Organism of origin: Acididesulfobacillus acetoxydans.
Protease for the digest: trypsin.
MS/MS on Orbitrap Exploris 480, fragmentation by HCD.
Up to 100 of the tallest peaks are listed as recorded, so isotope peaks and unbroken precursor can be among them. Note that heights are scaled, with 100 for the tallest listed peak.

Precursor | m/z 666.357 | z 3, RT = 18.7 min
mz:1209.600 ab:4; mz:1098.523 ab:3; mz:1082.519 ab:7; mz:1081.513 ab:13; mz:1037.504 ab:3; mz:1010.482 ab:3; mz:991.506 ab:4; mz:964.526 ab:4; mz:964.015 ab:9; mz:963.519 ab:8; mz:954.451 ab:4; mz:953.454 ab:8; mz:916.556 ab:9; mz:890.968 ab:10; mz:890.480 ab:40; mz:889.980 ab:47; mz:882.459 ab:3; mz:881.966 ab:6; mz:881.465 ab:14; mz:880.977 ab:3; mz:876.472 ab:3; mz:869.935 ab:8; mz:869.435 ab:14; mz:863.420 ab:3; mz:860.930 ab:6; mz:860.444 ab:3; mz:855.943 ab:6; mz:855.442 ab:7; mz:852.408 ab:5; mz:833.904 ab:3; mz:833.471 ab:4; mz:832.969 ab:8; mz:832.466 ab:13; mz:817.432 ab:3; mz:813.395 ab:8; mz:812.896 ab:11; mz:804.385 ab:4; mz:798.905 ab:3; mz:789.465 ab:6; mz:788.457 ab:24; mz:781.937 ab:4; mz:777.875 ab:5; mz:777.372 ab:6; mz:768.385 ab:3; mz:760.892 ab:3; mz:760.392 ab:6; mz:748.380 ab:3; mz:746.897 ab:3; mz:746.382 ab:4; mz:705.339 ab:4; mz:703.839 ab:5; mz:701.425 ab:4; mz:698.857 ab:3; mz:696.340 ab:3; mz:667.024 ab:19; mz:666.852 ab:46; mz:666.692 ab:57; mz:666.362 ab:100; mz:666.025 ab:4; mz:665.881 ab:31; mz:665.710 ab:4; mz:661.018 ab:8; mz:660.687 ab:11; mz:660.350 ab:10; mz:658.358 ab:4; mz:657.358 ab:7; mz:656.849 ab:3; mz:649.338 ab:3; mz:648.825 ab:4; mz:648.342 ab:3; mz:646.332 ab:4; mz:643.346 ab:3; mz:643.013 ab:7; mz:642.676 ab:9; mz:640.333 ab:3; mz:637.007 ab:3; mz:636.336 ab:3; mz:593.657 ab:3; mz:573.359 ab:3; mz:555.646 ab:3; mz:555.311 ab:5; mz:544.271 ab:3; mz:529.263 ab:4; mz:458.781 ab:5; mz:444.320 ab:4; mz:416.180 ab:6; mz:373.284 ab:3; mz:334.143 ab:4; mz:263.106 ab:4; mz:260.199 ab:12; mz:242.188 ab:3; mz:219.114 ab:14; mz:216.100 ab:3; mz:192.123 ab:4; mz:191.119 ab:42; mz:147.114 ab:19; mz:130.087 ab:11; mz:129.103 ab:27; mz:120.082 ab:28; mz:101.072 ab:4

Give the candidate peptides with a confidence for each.
AFDTNRFTQKSQEAIIK, probability 99%

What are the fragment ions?
147.114: y1, 260.199: y2, 373.284: y3, 444.320: y4, 573.359: y5, 701.425: y6, 788.457: y7, 916.556: y8, 458.781: y8^2+, 781.937: y13^2+, 832.466: y14^2+, 555.311: y14^3+, 889.980: y15^2+, 593.657: y15^3+, 963.519: y16^2+, 642.676: y16^3+, 219.114: b2, 334.143: b3, 705.339: b6, 852.408: b7, 953.454: b8, 1081.513: b9, 1209.600: b10, 648.825: b11^2+, 777.372: b13^2+, 812.896: b14^2+, 869.435: b15^2+, 129.103: y1-H2O, 130.087: y1-NH3, 242.188: y2-H2O, 880.977: y15-H2O^2+, 881.465: y15-NH3^2+, 703.839: b12-H2O^2+, 768.385: b13-H2O^2+, 804.385: b14-NH3^2+, 860.444: b15-H2O^2+, 860.930: b15-NH3^2+, 191.119: a2, 660.350: p-H2O^3+, 666.362: p^3+, 216.100: internal-TN, 263.106: internal-FD, 416.180: internal-SQEA, 101.072: imm(Q), 120.082: imm(F), 192.123: a2 iso1, 555.646: y14^3+ iso1, 643.013: y16^3+ iso1, 643.346: y16^3+ iso2, 660.687: p-H2O^3+ iso1, 661.018: p-H2O^3+ iso2, 666.692: p^3+ iso1, 667.024: p^3+ iso2, 777.875: b13^2+ iso1, 789.465: y7 iso1, 813.395: b14^2+ iso1, 832.969: y14^2+ iso1, 833.471: y14^2+ iso2, 869.935: b15^2+ iso1, 881.966: y15-NH3^2+ iso1, 890.480: y15^2+ iso1, 954.451: b8 iso1, 964.015: y16^2+ iso1, 1082.519: b9 iso1